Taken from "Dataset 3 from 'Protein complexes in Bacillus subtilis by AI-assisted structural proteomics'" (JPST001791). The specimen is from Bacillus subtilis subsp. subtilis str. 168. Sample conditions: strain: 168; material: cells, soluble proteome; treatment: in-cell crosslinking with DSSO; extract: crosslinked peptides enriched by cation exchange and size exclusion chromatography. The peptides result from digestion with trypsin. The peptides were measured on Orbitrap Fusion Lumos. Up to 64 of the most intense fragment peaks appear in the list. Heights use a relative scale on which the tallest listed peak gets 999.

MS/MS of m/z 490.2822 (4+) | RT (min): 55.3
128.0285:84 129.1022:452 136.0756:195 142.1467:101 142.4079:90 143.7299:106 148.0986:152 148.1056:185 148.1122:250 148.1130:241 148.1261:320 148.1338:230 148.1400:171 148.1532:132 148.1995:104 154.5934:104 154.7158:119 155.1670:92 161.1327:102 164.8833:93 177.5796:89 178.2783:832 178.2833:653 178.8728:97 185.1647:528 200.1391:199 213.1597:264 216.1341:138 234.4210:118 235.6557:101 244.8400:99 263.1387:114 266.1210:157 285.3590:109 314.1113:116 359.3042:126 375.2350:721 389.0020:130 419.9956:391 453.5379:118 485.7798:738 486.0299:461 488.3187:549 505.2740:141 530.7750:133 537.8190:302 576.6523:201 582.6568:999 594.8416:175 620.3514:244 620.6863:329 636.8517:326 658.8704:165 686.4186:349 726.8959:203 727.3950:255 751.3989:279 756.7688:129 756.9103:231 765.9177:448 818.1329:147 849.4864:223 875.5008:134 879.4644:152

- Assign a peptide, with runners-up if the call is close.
  1. VISKDVGANPKYPTLSLR: 99%

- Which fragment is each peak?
  136.0756 [imm. Y], 185.1647 [a2], 213.1597 [b2], 216.1341 [int(SK)], 235.6557 [y4-H2O++], 375.2350 [y3], 485.7798 [precursor-H2O++++], 486.0299 [precursor-NH3++++], 488.3187 [y4], 537.8190 [y9++], 582.6568 [y16+++], 594.8416 [y10++], 620.3514 [y17+++], 620.6863 [y17+++ isotope], 636.8517 [b12++], 658.8704 [y12++], 686.4186 [y6], 726.8959 [b14-H2O++], 727.3950 [b14-NH3++], 756.9103 [y14-H2O++], 765.9177 [y14++], 849.4864 [y7]

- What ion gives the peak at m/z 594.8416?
  The signal at m/z 594.8416 is annotated y10++: the last 10 residues (NPKYPTLSLR), charge 2+.

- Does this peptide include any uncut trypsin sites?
  Missed sites: 2, after K4 and K11.